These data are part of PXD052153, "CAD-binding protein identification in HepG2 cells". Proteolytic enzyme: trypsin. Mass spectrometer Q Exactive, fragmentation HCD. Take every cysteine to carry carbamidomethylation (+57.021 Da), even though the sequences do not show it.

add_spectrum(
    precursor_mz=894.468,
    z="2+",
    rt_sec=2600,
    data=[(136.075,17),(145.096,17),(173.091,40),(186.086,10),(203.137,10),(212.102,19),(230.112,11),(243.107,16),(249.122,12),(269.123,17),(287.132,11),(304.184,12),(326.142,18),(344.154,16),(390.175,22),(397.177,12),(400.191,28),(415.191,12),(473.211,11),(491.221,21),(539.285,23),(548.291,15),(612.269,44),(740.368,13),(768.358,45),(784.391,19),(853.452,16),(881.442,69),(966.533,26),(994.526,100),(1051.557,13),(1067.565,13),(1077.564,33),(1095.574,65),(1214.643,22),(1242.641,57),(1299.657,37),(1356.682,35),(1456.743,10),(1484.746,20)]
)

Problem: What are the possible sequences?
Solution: NERPDGVLLTFGGQTAL
Reliability: secure, 99%
Alternative assignments: nothing close

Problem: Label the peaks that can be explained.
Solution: 203.137 (y2) | 304.184 (y3) | 400.191 (b3) | 612.269 (b5) | 768.358 (b7) | 881.442 (b8) | 994.526 (b9) | 1095.574 (b10) | 548.291 (b10++) | 1242.641 (b11) | 1299.657 (b12) | 1356.682 (b13) | 1484.746 (b14) | 1077.564 (b10-H2O) | 539.285 (b10-H2O++) | 784.391 (b15-H2O++) | 740.368 (a7) | 853.452 (a8) | 966.533 (a9) | 1214.643 (a11) | 1456.743 (a14) | 145.096 (int TA-CO) | 173.091 (int TA) | 186.086 (int GQ) | 212.102 (int QT-H2O) | 230.112 (int QT) | 243.107 (int GGQ) | 249.122 (int TF) | 269.123 (int GQT-H2O) | 287.132 (int GQT) | 344.154 (int GGQT) | 390.175 (int FGGQ)